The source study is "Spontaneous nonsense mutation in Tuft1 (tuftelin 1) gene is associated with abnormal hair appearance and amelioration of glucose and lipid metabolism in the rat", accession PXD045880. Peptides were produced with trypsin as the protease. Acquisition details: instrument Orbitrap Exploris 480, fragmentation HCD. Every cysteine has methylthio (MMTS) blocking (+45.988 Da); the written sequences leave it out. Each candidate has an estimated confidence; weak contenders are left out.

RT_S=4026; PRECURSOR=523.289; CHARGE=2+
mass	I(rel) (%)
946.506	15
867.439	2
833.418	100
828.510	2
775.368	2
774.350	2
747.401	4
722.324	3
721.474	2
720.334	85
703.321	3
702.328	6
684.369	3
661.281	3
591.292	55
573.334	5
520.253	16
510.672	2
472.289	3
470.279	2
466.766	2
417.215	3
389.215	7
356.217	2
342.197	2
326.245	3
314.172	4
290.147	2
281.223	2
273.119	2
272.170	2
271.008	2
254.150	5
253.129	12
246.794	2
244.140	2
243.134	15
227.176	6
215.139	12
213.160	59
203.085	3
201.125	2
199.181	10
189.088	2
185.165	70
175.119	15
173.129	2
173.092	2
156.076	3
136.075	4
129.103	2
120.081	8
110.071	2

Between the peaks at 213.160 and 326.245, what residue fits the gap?
The difference is 113.085, which corresponds to leucine or isoleucine (L/I), residue mass 113.084.

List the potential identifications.
1. VLIEAMVDR | 0.99

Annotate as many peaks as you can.
175.119	y1
185.165	a2
199.181	internal-LI-CO
203.085	internal-AM
213.160	b2
215.139	internal-IE-CO
227.176	internal-LI
243.134	internal-IE
273.119	y2-NH3
290.147	y2
314.172	internal-IEA
326.245	b3
356.217	internal-LIE
389.215	y3
417.215	y7^2+
520.253	y4
591.292	y5
702.328	y6-H2O
720.334	y6
833.418	y7
946.506	y8

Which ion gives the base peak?
m/z 833.418 is due to y7, that is, the last 7 residues (IEAMVDR), charge 1+.

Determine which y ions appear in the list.
y1, y2, y3, y4, y5, y6, y7 and y8.